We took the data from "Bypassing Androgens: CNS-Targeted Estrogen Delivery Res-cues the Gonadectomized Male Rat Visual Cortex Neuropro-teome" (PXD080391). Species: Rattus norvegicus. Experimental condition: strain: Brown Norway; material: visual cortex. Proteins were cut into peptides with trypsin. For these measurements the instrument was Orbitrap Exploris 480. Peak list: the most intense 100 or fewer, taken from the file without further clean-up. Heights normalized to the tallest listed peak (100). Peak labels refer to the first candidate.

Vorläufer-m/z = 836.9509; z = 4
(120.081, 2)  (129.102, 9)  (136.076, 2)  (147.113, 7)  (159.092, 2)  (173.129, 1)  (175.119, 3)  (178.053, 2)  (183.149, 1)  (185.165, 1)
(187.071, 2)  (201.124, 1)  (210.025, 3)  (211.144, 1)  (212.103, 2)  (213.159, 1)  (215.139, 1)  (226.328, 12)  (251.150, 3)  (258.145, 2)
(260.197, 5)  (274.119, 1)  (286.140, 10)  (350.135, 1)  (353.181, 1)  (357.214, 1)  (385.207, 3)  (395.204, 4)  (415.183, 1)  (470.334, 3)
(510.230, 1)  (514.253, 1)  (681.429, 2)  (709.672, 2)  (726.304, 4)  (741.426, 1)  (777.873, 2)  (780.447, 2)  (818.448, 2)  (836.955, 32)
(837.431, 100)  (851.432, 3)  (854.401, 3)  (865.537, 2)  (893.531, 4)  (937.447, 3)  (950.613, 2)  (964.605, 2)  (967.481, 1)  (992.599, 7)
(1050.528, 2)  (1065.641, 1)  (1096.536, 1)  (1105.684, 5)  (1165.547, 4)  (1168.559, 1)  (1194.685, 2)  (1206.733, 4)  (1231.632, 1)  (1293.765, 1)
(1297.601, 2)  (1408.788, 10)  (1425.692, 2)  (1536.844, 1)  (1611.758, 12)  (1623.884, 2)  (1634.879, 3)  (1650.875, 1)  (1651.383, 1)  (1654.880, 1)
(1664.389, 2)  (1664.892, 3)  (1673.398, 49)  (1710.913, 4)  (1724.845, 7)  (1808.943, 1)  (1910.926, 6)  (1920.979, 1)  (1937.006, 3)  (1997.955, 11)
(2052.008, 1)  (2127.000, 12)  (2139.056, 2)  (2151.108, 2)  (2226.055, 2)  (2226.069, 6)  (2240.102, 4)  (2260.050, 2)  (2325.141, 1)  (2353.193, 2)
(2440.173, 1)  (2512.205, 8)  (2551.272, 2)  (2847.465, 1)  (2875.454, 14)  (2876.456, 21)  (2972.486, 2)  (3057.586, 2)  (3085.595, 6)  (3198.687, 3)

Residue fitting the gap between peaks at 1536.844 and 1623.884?
The separation is 87.040, consistent with serine (S) at residue mass 87.032.

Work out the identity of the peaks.
y1 +K: 147.113
y2 +L: 260.197
y4 +PL: 470.334
y6 +PN: 681.429
y8 +RI: 950.613
y9 +D: 1065.641
y10 +E: 1194.685
y14: 1634.879
y16 +SS: 1808.943
y18 +DQ: 2052.008
y19 +S: 2139.056
y20 +T: 2240.102
y21 +L: 2353.193
b7: 780.447
b8 +L: 893.531
b9 +V: 992.599
b10 +L: 1105.684
b11 +T: 1206.733
b12 +S: 1293.765
b13 +D: 1408.788
b14 +Q: 1536.844
b15 +S: 1623.884
b16 +S: 1710.913
b18 +PE: 1937.006
b20 +VD: 2151.108
b23 +EDR: 2551.272
b26 +IPN: 2875.454
b27 +P: 2972.486
b28 +L: 3085.595
b29 +L: 3198.687
y1-H2O: 129.102
a8: 865.537
a9: 964.605
a26: 2847.465
a28: 3057.586
precursor(4+): 836.955
b26+i: 2876.456

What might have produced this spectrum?
RRPTPATLVLTSDQSSPEVDEDRIPNPLLK - almost certain, 99%
Further peaks fit a co-eluting peptide: ADVVESWIGEKENSLKTDDYGR, charge 3, m/z 837.74; its peaks: y1 175.119, b2 187.071, b3 286.140, b4 385.207, y3 395.204, y4 510.230, b5 514.253, y6 726.304, y7 854.401, y8 967.481, y10 1168.559, y11 1297.601, y12 1425.692, y14 1611.758, y15 1724.845, y16 1910.926, y17 1997.955, y18 2127.000, y19 2226.069, y20 2325.141, y21 2440.173